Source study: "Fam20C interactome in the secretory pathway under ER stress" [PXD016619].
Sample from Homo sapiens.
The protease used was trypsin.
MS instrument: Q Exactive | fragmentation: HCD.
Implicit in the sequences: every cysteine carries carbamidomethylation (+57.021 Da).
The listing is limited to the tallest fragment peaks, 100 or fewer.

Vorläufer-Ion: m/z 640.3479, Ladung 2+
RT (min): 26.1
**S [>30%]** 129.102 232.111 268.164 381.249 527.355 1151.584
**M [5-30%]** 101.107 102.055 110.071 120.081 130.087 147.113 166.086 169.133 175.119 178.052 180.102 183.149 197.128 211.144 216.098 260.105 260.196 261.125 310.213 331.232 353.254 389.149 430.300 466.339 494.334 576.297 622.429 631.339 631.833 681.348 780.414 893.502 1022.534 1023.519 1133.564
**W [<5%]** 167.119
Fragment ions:
* 147.113 = y1 +K
* 260.196 = y2 +I
* 331.232 = y3 +A
* 681.348 = y6 +AE[Cation:Na]Q
* 780.414 = y7 +V
* 893.502 = y8 +L
* 1022.534 = y9 +E
* 1151.584 = y10 +E
* 576.297 = y10^2
* 1133.564 = b10
* 129.102 = y1-H2O
* 130.087 = y1-NH3
* 101.107 = a1
* 631.339 = precursor-H2O^2
* 631.833 = precursor-NH3^2
* 102.055 = Imm-E
Ranked matches: {"KEELVAEQAIK + a sodium ion in place of a proton (+21.982 Da) (site open)": "fair, 80%", "KEELVAEQALK + a sodium ion in place of a proton (+21.982 Da) (site open)": "speculative, 10%"}
The sequence fits with Ile and with Leu.
Precursor neutral mass: 1278.681 Da